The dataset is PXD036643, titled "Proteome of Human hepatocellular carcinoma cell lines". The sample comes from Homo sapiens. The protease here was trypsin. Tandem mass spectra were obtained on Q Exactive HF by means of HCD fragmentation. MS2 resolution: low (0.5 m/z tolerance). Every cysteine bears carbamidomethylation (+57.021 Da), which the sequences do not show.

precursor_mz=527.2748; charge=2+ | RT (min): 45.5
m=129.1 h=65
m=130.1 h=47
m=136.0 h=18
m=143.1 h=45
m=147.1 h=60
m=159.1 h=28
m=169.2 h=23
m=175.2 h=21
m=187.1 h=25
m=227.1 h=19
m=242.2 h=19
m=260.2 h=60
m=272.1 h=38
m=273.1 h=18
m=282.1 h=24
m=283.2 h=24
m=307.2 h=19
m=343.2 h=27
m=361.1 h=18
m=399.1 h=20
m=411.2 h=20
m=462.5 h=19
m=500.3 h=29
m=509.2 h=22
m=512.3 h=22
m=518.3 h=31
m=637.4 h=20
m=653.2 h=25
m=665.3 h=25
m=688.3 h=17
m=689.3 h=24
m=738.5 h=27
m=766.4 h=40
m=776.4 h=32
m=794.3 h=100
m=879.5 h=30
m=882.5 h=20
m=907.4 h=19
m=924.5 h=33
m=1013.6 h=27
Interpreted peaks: {"y1 +K": 147.1, "y2 +L": 260.2, "y3 +E[+21.9819]": 411.2, "y5 +II": 637.4, "y6 +T": 738.5, "y8 +GE": 924.5, "b2 +EG": 187.1, "b7": 794.3, "b8 +L": 907.4, "y1-H2O": 129.1, "y2-H2O": 242.2, "b2-H2O": 169.2, "b4-H2O": 399.1, "b5-H2O": 512.3, "b7-H2O": 776.4, "a2": 159.1, "p-H2O++": 518.3}
Top candidate: EGETIIELK with a sodium ion in place of a proton (+21.982 Da) (unlocalised)
How sure: high, 90%
From protein: Leukocyte surface antigen CD47 (CD47, Q08722) | Position in protein: 122-130